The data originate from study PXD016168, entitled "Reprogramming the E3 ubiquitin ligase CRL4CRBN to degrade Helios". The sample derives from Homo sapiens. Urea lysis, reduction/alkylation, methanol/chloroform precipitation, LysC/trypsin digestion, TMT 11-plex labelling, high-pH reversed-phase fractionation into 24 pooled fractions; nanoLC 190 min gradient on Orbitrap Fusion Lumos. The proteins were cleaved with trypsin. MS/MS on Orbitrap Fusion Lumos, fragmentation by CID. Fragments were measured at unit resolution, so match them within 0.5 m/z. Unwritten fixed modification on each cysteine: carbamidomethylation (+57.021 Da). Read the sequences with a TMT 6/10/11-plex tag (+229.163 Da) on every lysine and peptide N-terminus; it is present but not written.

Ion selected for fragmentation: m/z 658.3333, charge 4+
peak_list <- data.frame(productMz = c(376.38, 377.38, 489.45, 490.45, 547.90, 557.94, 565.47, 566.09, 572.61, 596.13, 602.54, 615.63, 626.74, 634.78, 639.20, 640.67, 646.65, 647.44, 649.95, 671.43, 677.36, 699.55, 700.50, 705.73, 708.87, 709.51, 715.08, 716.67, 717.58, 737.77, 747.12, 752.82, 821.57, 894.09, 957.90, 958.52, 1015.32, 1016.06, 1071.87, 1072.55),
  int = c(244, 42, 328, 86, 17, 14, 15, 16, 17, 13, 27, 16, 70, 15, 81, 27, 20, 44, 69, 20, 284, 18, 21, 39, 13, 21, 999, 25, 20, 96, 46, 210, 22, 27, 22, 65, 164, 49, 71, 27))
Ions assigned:
376.38	y1
377.38	y1 M+1
489.45	y2
490.45	y2 M+1
565.47	b3
602.54	y3
639.20	b15(3+)
677.36	b16(3+)
700.50	b11-H2O(2+)
709.51	b11(2+)
715.08	b17(3+)
716.67	y4
752.82	b18(3+)
957.90	b15(2+)
1015.32	b16(2+)
1071.87	b17(2+)
Possible sequences:
1. HVVSCSSQDSTHCAENLLK | confident, 99%
Theoretical neutral mass: 2629.2994 Da
Precursor error: +1.8 ppm
Matched intensity: 77%
Cleavages seen: 6 of 18
Residues whose order the peaks leave open: H1-V3, S4-T11, H12-E15